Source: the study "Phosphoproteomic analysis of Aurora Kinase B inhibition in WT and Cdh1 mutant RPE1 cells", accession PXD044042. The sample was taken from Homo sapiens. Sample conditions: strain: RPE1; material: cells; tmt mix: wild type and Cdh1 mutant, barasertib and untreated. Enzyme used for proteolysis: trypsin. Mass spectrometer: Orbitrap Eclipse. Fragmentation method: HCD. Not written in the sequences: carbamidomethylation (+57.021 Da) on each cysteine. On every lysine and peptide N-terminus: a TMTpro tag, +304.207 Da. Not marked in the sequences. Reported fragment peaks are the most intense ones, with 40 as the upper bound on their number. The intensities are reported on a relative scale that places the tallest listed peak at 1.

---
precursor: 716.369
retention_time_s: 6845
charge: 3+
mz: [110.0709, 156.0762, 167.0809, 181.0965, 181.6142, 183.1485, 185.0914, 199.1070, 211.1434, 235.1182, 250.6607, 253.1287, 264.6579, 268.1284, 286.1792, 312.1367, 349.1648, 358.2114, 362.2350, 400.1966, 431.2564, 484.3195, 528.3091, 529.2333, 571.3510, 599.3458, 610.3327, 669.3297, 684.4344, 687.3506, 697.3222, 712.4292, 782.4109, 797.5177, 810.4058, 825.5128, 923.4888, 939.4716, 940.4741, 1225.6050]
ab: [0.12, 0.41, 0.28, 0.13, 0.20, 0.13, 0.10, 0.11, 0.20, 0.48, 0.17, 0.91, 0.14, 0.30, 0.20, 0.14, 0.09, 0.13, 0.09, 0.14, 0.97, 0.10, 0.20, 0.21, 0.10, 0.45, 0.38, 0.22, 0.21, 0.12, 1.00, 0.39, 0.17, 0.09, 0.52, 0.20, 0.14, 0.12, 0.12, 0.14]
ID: GS(+79.97)PALLPSTPTMPLFPH
Chance of being right: 99%
Calculated monoisotopic mass: 2146.0859 Da | Matched intensity: 82% | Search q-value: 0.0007 | Species: Homo sapiens | Observed mass: 2146.085 Da | Order not fixed by the main ion series: P3-A4, P7-T9, P10-M12, P13-L14
Peaks accounted for: 156.0762 (y1), 253.1287 (y2), 400.1966 (y3), 610.3327 (y5), 939.4716 (y8), 362.2350 (b1), 529.2333 (b2), 697.3222 (b4), 810.4058 (b5), 923.4888 (b6), 235.1182 (y2-H2O), 431.2564 (b2-H3PO4), 528.3091 (b3-H3PO4), 599.3458 (b4-H3PO4), 712.4292 (b5-H3PO4), 825.5128 (b6-H3PO4), 669.3297 (a4), 782.4109 (a5), 167.0809 (internal PS-H2O), 181.0965 (internal TP-H2O), 183.1485 (internal LP-CO), 185.0914 (internal PS), 199.1070 (internal TP), 211.1434 (internal LP), 358.2114 (internal PLF), 687.3506 (internal PTMPLF), 110.0709 (imm H), 940.4741 (y8 isotope)